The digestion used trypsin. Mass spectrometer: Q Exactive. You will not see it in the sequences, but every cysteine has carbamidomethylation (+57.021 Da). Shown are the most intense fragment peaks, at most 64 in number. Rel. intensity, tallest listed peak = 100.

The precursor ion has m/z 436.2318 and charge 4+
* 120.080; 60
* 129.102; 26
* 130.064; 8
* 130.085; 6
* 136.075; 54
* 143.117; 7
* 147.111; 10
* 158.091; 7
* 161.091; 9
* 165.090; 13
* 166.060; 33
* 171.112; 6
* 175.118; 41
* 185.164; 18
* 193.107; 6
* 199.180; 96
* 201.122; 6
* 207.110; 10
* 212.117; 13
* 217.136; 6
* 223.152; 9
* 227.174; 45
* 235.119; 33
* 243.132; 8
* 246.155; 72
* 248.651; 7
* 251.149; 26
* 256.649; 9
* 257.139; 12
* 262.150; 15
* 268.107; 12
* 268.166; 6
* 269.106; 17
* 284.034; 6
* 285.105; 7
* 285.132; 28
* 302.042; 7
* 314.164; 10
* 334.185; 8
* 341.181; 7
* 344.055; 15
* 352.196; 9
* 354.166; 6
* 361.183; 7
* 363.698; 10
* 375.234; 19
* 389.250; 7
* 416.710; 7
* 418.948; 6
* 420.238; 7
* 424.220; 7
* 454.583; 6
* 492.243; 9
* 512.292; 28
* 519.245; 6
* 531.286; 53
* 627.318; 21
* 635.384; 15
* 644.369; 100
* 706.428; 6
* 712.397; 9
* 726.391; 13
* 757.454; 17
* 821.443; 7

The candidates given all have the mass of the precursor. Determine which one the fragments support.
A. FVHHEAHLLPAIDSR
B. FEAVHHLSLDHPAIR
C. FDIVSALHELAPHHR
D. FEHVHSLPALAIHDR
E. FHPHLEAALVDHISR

Final answer: E, FHPHLEAALVDHISR.

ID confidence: almost certain, 99%
Ions assigned: imm F at 120.080 | y1 at 175.118 | b2 at 285.132 | y4 at 512.292 | y5 at 627.318 | y3 at 375.234 | y2 at 262.150 | y6 at 726.391 | a2 at 257.139 | y6(2+) at 363.698 | y5(2+) at 314.164 | y4(2+) at 256.649 | y1-NH3 at 158.091 | y7(2+) at 420.238 | b7(2+) at 416.710 | b4 at 519.245
Likely interfering peptide: ILLGLDAR (2+, m/z 435.77): b2 at 227.174 | y2 at 246.155 | y3 at 361.183 | y5 at 531.286 | y6 at 644.369 | y7 at 757.454